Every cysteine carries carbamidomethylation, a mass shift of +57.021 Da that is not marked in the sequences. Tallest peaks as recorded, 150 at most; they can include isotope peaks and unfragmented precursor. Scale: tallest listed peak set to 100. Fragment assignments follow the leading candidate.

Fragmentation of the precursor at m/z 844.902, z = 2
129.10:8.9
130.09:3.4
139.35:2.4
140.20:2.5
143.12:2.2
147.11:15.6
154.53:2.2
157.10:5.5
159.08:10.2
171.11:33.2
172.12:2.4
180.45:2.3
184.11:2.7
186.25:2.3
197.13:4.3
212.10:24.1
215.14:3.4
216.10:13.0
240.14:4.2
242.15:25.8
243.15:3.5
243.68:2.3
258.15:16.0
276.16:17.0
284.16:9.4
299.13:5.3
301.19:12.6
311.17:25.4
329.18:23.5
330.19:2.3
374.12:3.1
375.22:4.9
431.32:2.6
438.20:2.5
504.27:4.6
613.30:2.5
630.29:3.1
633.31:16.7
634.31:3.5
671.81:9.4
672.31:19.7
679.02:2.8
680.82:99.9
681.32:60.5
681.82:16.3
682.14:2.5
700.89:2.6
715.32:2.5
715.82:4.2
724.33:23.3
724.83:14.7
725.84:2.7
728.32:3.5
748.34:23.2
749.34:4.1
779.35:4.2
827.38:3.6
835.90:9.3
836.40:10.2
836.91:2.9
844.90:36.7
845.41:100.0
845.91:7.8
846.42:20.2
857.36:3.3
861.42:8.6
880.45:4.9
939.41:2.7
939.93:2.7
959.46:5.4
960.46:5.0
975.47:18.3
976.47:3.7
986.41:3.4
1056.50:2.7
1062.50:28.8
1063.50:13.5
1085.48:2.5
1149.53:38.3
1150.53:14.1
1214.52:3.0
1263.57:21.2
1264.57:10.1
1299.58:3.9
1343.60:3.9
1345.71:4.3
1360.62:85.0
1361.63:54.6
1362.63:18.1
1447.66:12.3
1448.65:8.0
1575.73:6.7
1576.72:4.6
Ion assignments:
147.11 → y1
276.16 → y2
375.22 → y3
504.27 → y4
633.31 → y5
748.34 → y6
861.42 → y7
975.47 → y8
1062.50 → y9
1149.53 → y10
1263.57 → y11
1360.62 → y12
680.82 → y12^2
1447.66 → y13
724.33 → y13^2
171.11 → b2
242.15 → b3
329.18 → b4
1056.50 → b11
129.10 → y1-H2O
130.09 → y1-NH3
258.15 → y2-H2O
1343.60 → y12-NH3
671.81 → y12-H2O^2
672.31 → y12-NH3^2
715.32 → y13-H2O^2
715.82 → y13-NH3^2
779.35 → y15-H2O^2
311.17 → b4-H2O
143.12 → a2
301.19 → a4
835.90 → prec-H2O^2
844.90 → prec^2
159.08 → int. AS
184.11 → int. PN-CO
212.10 → int. PN
216.10 → int. GAS
299.13 → int. SPN
374.12 → int. DEE
613.30 → int. PNSSNI
172.12 → b2+i
243.15 → b3+i
330.19 → b4+i
634.31 → y5+i
681.32 → y12^2+i
681.82 → y12^2+2i
724.83 → y13^2+i
749.34 → y6+i
836.40 → prec-H2O^2+i
976.47 → y8+i
1063.50 → y9+i
1150.53 → y10+i
1264.57 → y11+i
1361.63 → y12+i
1362.63 → y12+2i
Hits:
1) IGASPNSSNIDEEVEK (confidence 99%)
PTMs: none
Formula: C69H113N19O30
Monoisotopic mass: 1687.7901 Da
Matched intensity: 79%
Cleavages seen: 14 of 15
Source protein: Phosphomethylpyrimidine synthase (thiC, Q55894)
Protein's organism: Synechocystis sp.
Cleavage: one end was not made by the enzyme

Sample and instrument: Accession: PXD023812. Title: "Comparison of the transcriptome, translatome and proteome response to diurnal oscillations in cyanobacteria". In terms of species, the sample is from Synechocystis sp. PCC 6803 substr. GT-I. Recorded for this sample: strain: PCC 6803 substrain GT-I; material: cells; medium: BG-11; setting: turbidostat photobioreactor, artificial day-night light regime, 7% CO2. Protease used: trypsin. Acquisition: HCD on Q Exactive HF.